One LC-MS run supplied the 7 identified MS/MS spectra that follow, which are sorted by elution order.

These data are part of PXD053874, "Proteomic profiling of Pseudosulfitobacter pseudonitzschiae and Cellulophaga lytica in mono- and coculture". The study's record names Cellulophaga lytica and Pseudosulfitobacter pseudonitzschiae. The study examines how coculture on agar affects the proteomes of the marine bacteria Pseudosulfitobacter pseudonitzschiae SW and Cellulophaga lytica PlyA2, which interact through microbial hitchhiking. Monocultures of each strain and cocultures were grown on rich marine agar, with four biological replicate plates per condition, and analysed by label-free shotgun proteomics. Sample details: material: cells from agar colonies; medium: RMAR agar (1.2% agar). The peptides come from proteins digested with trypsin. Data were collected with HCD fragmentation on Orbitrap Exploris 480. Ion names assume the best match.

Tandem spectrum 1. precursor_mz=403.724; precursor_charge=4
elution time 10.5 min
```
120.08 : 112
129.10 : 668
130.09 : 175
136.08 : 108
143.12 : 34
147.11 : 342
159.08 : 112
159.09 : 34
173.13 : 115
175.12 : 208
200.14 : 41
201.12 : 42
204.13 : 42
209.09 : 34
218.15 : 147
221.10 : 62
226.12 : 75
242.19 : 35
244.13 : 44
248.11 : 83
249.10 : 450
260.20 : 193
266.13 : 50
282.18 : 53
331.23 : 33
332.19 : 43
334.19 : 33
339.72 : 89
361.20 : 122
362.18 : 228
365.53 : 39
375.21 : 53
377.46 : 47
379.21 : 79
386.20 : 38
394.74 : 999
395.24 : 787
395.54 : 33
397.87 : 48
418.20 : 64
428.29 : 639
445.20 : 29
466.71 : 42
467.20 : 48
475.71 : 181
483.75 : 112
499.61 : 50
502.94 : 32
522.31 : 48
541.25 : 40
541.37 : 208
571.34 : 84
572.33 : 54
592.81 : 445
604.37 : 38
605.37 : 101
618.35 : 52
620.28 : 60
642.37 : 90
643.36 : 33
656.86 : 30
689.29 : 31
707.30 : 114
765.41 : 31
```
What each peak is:
147.11  y(1)
218.15  y(2)
332.19  y(3)
592.81  y(10)^2
395.54  y(10)^3
656.86  y(11)^2
499.61  y(13)^3
129.10  y(1)-H2O
130.09  y(1)-NH3
200.14  y(2)-H2O
201.12  y(2)-NH3
159.08  a(2)
136.08  imm. Y
Suggested sequence: DALKPHRGELYNAK, 90%
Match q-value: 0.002

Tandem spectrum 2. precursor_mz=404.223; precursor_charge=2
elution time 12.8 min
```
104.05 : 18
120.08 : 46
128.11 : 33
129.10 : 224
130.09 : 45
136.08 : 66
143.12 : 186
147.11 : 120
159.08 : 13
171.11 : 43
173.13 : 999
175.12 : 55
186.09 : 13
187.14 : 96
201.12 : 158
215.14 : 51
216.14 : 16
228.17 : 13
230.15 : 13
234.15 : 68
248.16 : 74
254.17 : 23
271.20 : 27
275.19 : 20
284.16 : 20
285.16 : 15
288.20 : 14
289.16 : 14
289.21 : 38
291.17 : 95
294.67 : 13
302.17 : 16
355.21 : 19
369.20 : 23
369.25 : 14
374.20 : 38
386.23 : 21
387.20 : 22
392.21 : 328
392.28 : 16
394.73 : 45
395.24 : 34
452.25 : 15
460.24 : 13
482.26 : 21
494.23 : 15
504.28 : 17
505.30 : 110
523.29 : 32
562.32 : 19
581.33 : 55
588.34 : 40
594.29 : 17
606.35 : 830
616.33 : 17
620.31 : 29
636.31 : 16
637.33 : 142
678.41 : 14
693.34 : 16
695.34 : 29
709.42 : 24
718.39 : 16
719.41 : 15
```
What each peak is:
147.11  y(1)
248.16  y(2)
395.24  y(3)
452.25  y(4)
523.29  y(5)
637.33  y(6)
171.11  b(2)
285.16  b(3)
129.10  y(1)-H2O
130.09  y(1)-NH3
230.15  y(2)-H2O
620.31  y(6)-NH3
718.39  y(7)-H2O
143.12  a(2)
120.08  imm. F
Suggested sequence: AVNAGFTK, 99%
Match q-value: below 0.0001
Likely also present: SITITGSK, charge 2, m/z 403.74; its peaks: b(2) 201.12, y(2) 234.15, y(3) 291.17, b(3) 302.17, y(4) 392.21, y(5) 505.30, y(6) 606.35

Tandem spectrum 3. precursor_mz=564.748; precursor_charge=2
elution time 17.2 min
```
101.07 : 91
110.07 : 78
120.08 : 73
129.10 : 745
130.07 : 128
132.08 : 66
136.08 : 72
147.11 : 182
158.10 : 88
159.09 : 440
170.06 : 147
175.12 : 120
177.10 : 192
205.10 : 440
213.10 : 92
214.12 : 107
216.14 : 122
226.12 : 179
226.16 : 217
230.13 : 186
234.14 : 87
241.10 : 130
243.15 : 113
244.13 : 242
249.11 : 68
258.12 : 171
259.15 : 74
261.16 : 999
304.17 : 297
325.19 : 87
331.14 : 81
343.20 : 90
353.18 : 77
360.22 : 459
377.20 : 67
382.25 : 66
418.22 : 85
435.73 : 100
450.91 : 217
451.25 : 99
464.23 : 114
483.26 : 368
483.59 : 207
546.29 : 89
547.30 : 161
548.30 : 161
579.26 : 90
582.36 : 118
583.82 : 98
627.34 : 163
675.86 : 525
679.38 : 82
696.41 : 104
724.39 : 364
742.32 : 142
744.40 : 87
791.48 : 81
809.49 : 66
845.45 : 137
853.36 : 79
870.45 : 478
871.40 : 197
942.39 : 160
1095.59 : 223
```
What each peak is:
249.11  y(2)
377.20  y(3)
464.23  y(4)
579.26  y(5)
742.32  y(6)
942.39  y(8)
258.12  b(2)
853.36  y(7)-H2O
230.13  a(2)
136.08  imm. Y
159.09  imm. W
Suggested sequence: WAEYDSKTE, 90%
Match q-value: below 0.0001

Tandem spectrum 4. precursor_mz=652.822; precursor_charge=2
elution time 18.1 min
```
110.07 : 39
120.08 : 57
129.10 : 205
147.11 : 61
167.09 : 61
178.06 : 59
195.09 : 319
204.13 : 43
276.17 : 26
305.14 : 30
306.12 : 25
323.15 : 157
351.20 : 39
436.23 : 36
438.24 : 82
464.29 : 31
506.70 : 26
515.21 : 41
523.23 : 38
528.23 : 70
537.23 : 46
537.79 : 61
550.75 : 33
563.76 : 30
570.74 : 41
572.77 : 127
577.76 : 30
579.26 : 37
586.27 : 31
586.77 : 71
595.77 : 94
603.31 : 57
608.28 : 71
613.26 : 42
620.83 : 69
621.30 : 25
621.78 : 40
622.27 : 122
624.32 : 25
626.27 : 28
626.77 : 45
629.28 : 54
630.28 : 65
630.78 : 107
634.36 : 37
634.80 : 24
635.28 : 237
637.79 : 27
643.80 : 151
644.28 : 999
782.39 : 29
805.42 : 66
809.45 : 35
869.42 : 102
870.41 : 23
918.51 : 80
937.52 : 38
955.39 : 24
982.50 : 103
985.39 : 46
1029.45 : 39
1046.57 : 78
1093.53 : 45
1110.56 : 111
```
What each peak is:
147.11  y(1)
464.29  y(4)
782.39  y(7)
869.42  y(8)
982.50  y(9)
1110.56  y(10)
624.32  y(11)^2
195.09  b(2)
323.15  b(3)
436.23  b(4)
523.23  b(10)^2
129.10  y(1)-H2O
805.42  y(8)-CH4SO
918.51  y(9)-CH4SO
1046.57  y(10)-CH4SO
1093.53  y(10)-NH3
305.14  b(3)-H2O
306.12  b(3)-NH3
167.09  a(2)
620.83  precursor-CH4SO^2
110.07  imm. H
120.08  imm. F
Suggested sequence: GHQLSNGM(ox)FGIK, 90%
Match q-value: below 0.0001

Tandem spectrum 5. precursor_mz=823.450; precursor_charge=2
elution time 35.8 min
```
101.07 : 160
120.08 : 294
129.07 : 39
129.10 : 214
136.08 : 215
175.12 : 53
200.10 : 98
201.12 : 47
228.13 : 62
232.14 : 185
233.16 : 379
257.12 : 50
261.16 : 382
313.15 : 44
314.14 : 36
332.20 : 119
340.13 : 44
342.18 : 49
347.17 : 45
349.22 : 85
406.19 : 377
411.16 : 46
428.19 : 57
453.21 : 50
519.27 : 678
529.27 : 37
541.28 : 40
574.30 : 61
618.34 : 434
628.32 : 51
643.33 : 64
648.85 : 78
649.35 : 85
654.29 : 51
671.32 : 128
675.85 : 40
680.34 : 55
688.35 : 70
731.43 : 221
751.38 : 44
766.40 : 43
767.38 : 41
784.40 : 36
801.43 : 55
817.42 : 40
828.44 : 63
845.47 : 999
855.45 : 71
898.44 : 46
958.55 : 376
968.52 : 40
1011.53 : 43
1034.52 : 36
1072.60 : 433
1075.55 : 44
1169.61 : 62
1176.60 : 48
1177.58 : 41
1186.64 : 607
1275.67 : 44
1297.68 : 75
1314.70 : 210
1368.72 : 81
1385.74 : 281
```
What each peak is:
175.12  y(1)
232.14  y(2)
406.19  y(3)
519.27  y(4)
618.34  y(5)
731.43  y(6)
845.47  y(7)
958.55  y(8)
1072.60  y(9)
1186.64  y(10)
1314.70  y(11)
1385.74  y(12)
261.16  b(2)
332.20  b(3)
574.30  b(5)
688.35  b(6)
801.43  b(7)
828.44  y(7)-NH3
1169.61  y(10)-NH3
1297.68  y(11)-NH3
1368.72  y(12)-NH3
671.32  b(6)-NH3
784.40  b(7)-NH3
898.44  b(8)-NH3
1011.53  b(9)-NH3
233.16  a(2)
200.10  int. AQ
228.13  int. NI
314.14  int. AQN
342.18  int. NNI
347.17  int. FAQ
428.19  int. AQNN
101.07  imm. Q
120.08  imm. F
Suggested sequence: LFAQNNINLVLC[+71.0371]GR, 90%

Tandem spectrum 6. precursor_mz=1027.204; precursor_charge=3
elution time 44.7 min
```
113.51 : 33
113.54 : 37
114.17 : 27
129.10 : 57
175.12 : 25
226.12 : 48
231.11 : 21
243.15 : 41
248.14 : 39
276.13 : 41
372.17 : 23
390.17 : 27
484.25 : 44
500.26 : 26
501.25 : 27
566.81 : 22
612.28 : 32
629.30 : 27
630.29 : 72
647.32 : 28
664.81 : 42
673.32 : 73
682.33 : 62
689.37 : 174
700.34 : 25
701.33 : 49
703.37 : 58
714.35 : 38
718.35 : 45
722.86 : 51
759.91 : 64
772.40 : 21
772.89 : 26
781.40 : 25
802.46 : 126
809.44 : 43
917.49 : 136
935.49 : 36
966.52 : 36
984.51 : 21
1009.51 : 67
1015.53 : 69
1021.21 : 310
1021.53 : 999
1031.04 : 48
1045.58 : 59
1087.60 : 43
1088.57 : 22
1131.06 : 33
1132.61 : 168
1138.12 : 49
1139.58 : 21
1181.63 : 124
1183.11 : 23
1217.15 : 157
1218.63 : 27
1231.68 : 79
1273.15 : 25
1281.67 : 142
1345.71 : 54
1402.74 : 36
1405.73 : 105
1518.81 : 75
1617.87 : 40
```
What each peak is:
175.12  y(1)
689.37  y(6)
802.46  y(7)
917.49  y(8)
1045.58  y(9)
1132.61  y(10)
566.81  y(10)^2
1231.68  y(11)
1405.73  y(12)
703.37  y(12)^2
1518.81  y(13)
759.91  y(13)^2
1617.87  y(14)
809.44  y(14)^2
966.52  y(17)^2
1031.04  y(18)^2
1087.60  y(19)^2
1138.12  y(20)^2
1181.63  y(21)^2
1217.15  y(22)^2
1281.67  y(23)^2
1345.71  y(24)^2
1402.74  y(25)^2
935.49  y(25)^3
276.13  b(2)
390.17  b(3)
647.32  b(5)
718.35  b(6)
682.33  b(12)^2
781.40  b(14)^2
1139.58  b(20)^2
1273.15  y(23)-NH3^2
372.17  b(3)-H2O
500.26  b(4)-H2O
501.25  b(4)-NH3
629.30  b(5)-H2O
630.29  b(5)-NH3
700.34  b(6)-H2O
701.33  b(6)-NH3
673.32  b(12)-H2O^2
722.86  b(13)-H2O^2
772.40  b(14)-H2O^2
772.89  b(14)-NH3^2
1009.51  b(18)-NH3^2
1131.06  b(20)-NH3^2
248.14  a(2)
1021.21  precursor-H2O^3
1021.53  precursor-NH3^3
243.15  int. NK
Suggested sequence: QFNKEASTLENTVVLC[+71.0371]VSKDLPFAQAR, 90%

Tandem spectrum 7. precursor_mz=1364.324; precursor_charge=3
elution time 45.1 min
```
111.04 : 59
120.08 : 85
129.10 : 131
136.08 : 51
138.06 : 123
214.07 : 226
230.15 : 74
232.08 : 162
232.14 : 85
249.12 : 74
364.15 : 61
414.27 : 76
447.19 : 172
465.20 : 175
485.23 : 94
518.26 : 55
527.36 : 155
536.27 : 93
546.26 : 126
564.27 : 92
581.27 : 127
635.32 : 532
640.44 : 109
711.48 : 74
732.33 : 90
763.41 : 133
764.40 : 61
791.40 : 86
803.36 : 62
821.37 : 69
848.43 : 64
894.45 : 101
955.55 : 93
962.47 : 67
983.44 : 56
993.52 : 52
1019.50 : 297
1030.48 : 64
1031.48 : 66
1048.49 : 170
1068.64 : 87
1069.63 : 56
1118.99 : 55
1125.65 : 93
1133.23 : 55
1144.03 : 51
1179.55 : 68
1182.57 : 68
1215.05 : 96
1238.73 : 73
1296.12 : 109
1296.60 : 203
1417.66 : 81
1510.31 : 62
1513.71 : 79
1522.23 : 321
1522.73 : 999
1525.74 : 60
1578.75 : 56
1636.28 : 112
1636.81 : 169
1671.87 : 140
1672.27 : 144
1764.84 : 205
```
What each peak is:
635.32  y(5)
763.41  y(6)
894.45  y(7)
993.52  y(8)
1525.74  y(12)
1522.23  y(26)^2
1578.75  y(27)^2
249.12  b(2)
364.15  b(3)
465.20  b(4)
564.27  b(5)
821.37  b(8)
1048.49  b(10)
1513.71  y(26)-NH3^2
447.19  b(4)-H2O
546.26  b(5)-H2O
732.33  b(7)-H2O
803.36  b(8)-H2O
1030.48  b(10)-H2O
1031.48  b(10)-NH3
536.27  a(5)
120.08  imm. F
136.08  imm. Y
1522.73  y(26)^2 iso1
Suggested sequence: FTDTVGEANLPIELYAANTTELSDTC[+71.0371]QEVMKPEFSR, 90%